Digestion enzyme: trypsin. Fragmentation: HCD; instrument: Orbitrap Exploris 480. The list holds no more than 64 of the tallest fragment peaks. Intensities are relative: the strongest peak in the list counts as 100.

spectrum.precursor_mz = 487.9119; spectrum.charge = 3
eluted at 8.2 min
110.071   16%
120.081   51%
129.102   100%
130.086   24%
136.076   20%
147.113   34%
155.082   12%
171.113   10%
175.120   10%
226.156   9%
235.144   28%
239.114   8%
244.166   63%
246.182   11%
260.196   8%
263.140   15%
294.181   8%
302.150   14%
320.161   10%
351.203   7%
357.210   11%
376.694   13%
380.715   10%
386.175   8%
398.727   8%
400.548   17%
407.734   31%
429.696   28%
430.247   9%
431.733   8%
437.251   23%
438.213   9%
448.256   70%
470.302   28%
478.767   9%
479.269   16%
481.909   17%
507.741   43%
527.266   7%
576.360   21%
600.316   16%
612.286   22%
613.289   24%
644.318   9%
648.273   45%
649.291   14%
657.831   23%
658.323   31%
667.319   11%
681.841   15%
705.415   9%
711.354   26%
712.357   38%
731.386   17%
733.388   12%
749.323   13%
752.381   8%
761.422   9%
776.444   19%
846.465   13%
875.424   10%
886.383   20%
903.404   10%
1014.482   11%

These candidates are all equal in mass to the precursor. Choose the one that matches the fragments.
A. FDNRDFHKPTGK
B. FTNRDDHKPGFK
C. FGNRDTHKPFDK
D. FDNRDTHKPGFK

FDNRDTHKPGFK, option D. Matched b and y ions: 6 for A, 12 for B, 4 for C and 15 for D.

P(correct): 99%
Peaks accounted for:
| m/z | ion |
|---|---|
| 129.102 | y1-H2O |
| 448.256 | y4 |
| 120.081 | immonium F |
| 648.273 | b5 |
| 507.741 | b8++ |
| 147.113 | y1 |
| 407.734 | y7++ |
| 658.323 | b11++ |
| 130.086 | y1-NH3 |
| 657.831 | y11++ |
| 576.360 | y5 |
| 886.383 | b7 |
| 481.909 | precursor-H2O+++ |
| 400.548 | y10+++ |
| 600.316 | y10++ |
| 110.071 | immonium H |
| 302.150 | int(PGF) |
| 749.323 | b6 |
| 357.210 | y6++ |
| 1014.482 | b8 |
| 430.247 | y4-H2O |
| 294.181 | y2 |
| 398.727 | y7-H2O++ |
| 351.203 | y3 |